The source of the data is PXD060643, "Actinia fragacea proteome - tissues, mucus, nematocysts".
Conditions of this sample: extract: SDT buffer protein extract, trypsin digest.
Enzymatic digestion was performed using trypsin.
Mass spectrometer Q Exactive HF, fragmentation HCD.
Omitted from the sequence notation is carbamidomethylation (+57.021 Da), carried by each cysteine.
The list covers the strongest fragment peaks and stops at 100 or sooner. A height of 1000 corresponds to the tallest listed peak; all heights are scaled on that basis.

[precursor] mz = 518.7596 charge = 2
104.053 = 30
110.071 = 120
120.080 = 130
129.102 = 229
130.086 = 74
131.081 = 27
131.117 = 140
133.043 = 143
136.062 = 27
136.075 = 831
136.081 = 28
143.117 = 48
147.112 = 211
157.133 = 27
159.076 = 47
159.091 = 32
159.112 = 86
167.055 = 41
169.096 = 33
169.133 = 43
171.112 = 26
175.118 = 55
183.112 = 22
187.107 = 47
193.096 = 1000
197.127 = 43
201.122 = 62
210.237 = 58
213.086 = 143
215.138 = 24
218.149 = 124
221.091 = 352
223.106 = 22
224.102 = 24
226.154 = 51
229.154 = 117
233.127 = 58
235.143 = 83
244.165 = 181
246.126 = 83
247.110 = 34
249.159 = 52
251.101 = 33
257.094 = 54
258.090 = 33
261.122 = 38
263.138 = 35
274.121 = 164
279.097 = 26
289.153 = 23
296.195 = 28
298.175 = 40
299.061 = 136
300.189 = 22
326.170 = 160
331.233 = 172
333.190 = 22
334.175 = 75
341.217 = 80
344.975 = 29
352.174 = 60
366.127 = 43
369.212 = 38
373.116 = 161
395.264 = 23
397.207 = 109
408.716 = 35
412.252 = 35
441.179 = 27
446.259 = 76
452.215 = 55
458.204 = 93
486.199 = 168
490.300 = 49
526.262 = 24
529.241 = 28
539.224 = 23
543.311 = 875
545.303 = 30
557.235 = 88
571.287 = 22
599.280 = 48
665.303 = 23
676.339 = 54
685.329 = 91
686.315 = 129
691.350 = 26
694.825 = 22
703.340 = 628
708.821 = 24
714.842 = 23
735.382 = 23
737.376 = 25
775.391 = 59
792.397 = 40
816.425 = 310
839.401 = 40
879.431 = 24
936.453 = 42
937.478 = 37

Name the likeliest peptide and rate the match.
GYICPDIAK (secure, 99%)

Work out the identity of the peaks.
129.102: y1-H2O
130.086: y1-NH3
133.043: immonium C(cam)
136.075: immonium Y
147.112: y1
193.096: a2
201.122: y2-NH3
213.086: internal PD
218.149: y2
221.091: b2
246.126: internal IC-CO
258.090: internal CP
274.121: internal IC
326.170: internal PDI
331.233: y3
334.175: b3
352.174: y6++
373.116: internal CPD
397.207: internal PDIA
408.716: y7++
446.259: y4
486.199: internal ICPD
543.311: y5
685.329: y6-H2O
686.315: y6-NH3
703.340: y6
816.425: y7

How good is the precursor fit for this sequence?
We calculate m/z 518.7602, so the error is -1.2 ppm.

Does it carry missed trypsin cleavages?
No.

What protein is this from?
Actin-related protein 3 (LOC116306201, A0A6P8J1Y2, Actinia tenebrosa), residues 232 to 240.

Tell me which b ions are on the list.
b2 and b3.